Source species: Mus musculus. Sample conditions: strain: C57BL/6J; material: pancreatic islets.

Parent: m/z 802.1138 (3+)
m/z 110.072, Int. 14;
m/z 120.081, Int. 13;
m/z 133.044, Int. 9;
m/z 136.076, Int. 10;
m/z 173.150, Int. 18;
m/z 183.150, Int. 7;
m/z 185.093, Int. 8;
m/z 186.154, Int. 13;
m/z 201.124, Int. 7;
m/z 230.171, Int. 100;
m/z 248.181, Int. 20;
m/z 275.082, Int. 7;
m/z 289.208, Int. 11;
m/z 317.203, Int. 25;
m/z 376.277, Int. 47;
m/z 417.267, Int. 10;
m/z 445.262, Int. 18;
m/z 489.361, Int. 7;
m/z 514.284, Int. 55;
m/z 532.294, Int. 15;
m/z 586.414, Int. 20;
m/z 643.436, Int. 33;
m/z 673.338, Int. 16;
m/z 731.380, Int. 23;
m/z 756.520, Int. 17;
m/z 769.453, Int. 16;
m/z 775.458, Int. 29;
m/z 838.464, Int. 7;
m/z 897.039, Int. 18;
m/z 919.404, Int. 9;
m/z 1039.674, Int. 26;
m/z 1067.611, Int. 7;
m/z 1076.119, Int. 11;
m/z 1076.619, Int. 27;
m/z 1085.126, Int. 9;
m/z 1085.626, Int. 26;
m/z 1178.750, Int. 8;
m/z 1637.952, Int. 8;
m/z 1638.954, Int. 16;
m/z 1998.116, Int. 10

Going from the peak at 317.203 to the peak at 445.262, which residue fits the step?
For a gap of 128.059, the match is glutamine (Q), with residue mass 128.059.

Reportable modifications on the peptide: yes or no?
Yes, this peptide carries a TMT 6/10/11-plex tag on the N-terminus, phosphorylation on S3, carbamidomethylation on C7 and a TMT 6/10/11-plex tag on K17.

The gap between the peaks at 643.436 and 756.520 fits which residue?
Between the peaks lies a gap of 113.084, matching leucine or isoleucine (L/I), for which the residue mass is 113.084.

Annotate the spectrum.
376.277 (y1) | 489.361 (y2) | 586.414 (y3) | 643.436 (y4) | 756.520 (y5) | 1039.674 (y8) | 897.039 (y14^2) | 317.203 (b1) | 445.262 (b2) | 1178.750 (y9-NH3) | 514.284 (b3-H3PO4) | 838.464 (b6-H3PO4) | 289.208 (a1) | 417.267 (a2) | 769.453 (parent-H3PO4^3) | 185.093 (internal PS) | 275.082 (internal NC(+57.02)) | 133.044 (imm. C(cam)) | 230.171 (whole tag)

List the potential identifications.
(+229.16)-SQS(+79.97)PINC(+57.02)IRPSVLGPLK(+229.16) [99%]

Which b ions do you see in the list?
b1 and b2.

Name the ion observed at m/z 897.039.
The ion observed at m/z 897.039 is y14^2. It represents the last 14 residues (PINCIRPSVLGPLK), charge 2+.

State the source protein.
P2R1A-PPP2R2A-interacting phosphatase regulator 1 (Pabir1, Q9DB52), residues 184 to 200.

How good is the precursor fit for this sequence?
Calculation gives m/z 802.1111, hence an error of +3.4 ppm.